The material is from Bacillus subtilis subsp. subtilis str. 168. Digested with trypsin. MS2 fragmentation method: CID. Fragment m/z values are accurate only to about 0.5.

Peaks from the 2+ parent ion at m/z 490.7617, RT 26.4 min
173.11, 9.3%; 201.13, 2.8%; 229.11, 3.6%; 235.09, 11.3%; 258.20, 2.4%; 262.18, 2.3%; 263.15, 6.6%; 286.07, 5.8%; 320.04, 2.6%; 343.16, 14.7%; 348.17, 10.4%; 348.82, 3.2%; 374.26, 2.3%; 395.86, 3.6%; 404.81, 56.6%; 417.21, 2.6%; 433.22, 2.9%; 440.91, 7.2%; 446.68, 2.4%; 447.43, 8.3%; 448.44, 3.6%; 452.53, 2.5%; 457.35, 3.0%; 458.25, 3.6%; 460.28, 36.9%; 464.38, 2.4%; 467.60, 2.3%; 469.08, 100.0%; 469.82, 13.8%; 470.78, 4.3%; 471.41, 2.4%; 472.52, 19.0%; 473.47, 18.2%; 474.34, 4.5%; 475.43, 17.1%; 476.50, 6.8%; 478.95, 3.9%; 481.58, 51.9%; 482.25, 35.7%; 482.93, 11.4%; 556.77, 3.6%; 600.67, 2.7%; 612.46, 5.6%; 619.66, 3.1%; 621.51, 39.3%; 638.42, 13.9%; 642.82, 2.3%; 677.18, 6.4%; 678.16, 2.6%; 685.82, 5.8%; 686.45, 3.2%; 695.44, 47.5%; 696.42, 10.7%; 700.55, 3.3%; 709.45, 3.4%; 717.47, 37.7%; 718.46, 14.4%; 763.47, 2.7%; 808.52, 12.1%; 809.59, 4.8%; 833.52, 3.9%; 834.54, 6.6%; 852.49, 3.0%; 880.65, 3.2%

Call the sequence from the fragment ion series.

The 2+ precursor ion, m/z 490.7617, has neutral mass 979.509 Da.

Here is the y series, read from the C-terminus and starting from water plus a proton (19.018):
y 374.26: +355.24 = an unassigned stretch
y 475.43: +101.17 = T
y 638.42: +162.99 = Y
y 695.44: +57.02 = G
y 808.52: +113.08 = L/I
Subtract the last y ion from the whole peptide (MH+): 172.00 = a mass that would fit A + T, or D + G

b ladder (N-terminus first), start = proton (1.007):
b 173.11: +172.10 = a mass that would fit A + T, or D + G
b 343.16: +170.05 = a mass that would fit A + V, or G + L/I
b 763.47: +420.31 = an unassigned stretch
b 834.54: +71.07 = A
MH+ - H2O - last b ion: 127.97 = K/Q

From b 763.47, y 374.26 and the neutral mass: 156.21 = R

So far the sequence reads [172.10]LGYTRA(K/Q), with masses in place of the unread parts. Leu and Ile weigh the same, so both are written L.

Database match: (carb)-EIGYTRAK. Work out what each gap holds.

- (carb)-E: calculated 172.048, observed 172.10
Its calculated mass is 979.509 Da, and the precursor gives 979.509.

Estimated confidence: fairly high
Fragment annotation:
* 374.26 = y3
* 475.43 = y4
* 638.42 = y5
* 695.44 = y6
* 348.17 = y6^2+
* 808.52 = y7
* 404.81 = y7^2+
* 173.11 = b1
* 343.16 = b3
* 763.47 = b6
* 834.54 = b7
* 201.13 = y2-NH3
* 457.35 = y4-H2O
* 258.20 = a2
* 481.58 = prec-H2O^2+
* 476.50 = y4 iso1
* 696.42 = y6 iso1
* 809.59 = y7 iso1